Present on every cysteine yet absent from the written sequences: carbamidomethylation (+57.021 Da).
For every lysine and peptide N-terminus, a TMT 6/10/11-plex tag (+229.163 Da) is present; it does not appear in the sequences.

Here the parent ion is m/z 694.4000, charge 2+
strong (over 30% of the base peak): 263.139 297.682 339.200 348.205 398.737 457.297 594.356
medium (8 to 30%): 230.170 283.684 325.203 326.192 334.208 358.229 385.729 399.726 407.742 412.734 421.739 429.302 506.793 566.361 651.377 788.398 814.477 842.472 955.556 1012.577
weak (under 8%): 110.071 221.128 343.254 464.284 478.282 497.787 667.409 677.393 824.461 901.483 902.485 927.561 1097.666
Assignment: AGVHTFLGIPF - very high
Modified residues: only the fixed ones
Chemical formula: C65[13C]4H103N14[15N]O15
Calculated monoisotopic mass: 1386.7863 Da
Share of listed intensity explained: 66%
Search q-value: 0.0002
Measured neutral mass: 1386.785 Da
Matched peaks: 348.205 -> b5(2+) | 263.139 -> y2 | 457.297 -> b3 | 339.200 -> b5-18(2+) | 594.356 -> b4 | 1012.577 -> b8 | 412.734 -> b6-18(2+) | 421.739 -> b6(2+) | 429.302 -> a3 | 842.472 -> b6 | 230.170 -> cleaved tag | 506.793 -> b8(2+) | 358.229 -> b2 | 955.556 -> b7 | 566.361 -> a4 | 814.477 -> a6 | 677.393 -> b5-18 | 478.282 -> b7(2+) | 927.561 -> a7 | 824.461 -> b6-18 | 110.071 -> imm(H) | 497.787 -> b8-18(2+)

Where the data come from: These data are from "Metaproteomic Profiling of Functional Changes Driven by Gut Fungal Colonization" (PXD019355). In terms of species, the sample is from Mus musculus. Conditions of this sample: material: jejunal tissue. Proteins were digested with trypsin. Peptides were fragmented with HCD and the spectra were recorded on Orbitrap Fusion Lumos.